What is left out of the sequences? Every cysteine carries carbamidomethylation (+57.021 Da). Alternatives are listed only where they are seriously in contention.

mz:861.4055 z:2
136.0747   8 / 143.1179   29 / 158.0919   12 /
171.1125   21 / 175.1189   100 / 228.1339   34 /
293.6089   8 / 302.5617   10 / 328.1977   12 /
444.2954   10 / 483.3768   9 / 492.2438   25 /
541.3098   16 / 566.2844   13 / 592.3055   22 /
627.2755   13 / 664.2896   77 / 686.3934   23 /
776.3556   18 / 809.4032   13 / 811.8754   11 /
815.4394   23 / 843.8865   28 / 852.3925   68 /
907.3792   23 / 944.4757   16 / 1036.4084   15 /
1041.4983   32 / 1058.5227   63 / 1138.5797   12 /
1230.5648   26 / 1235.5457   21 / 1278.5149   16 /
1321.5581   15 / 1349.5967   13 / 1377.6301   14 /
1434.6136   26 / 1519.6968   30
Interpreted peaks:
175.12	y1
444.30	y4
686.39	y6
815.44	y7
944.48	y8
1058.52	y9
1230.56	y11
776.36	y14^2+
811.88	y15^2+
171.11	b2
228.13	b3
492.24	b5
664.29	b7
907.38	b9
1036.41	b10
1278.51	b12
1434.61	b14
158.09	y1-NH3
328.20	y3-NH3
541.31	y5-NH3
1041.50	y9-NH3
143.12	a2
852.39	p-H2O^2+
Best candidate: VAGLEGDNEEQNVGIR plus a sodium ion in place of a proton (+21.982 Da), site not determined (90%)
Protein match: Chaperonin GroEL (groL, A0ABD4KMS5)
Protein's organism: Vibrio anguillarum
Observed mass: 1720.796 Da

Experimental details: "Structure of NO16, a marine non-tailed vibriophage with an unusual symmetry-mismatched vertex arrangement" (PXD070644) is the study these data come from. The study covers Vibrio anguillarum and Elsinorevirus NO16. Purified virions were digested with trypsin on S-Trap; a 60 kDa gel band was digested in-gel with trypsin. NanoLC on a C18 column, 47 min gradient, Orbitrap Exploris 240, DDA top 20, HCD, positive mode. Recorded for this sample: material: SDS-PAGE gel band (60 kDa) of purified phage preparation; extract: in-gel trypsin digestion. Digest: trypsin. Spectra were recorded on Orbitrap Exploris 240 using HCD fragmentation.